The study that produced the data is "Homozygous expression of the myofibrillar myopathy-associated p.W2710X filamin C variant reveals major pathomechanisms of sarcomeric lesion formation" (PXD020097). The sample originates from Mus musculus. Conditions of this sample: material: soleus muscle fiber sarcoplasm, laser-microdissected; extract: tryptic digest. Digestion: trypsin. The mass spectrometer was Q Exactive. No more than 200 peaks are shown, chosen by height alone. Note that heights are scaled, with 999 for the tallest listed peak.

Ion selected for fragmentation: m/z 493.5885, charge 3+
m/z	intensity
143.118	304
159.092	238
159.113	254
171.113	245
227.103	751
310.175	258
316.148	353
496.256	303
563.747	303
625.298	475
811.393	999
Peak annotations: 310.18 -> y2+ +YK, 496.26 -> y3+ +W, 625.30 -> y4+ +E, 811.39 -> y6+ +SV, 171.11 -> b2+ +VA, 143.12 -> a2+, 227.10 -> internal PE, 316.15 -> internal SVE, 159.09 -> immonium W
Interpretation: VAGTPELSVEWYK (fairly confident, 90%)
Modified residues: none | Chemical formula: C69H103N15O21 | Calculated monoisotopic mass: 1477.7453 Da | Bonds covered: 5 of 12 | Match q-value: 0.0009 | Organism: Mus musculus | Observed mass: 1477.744 Da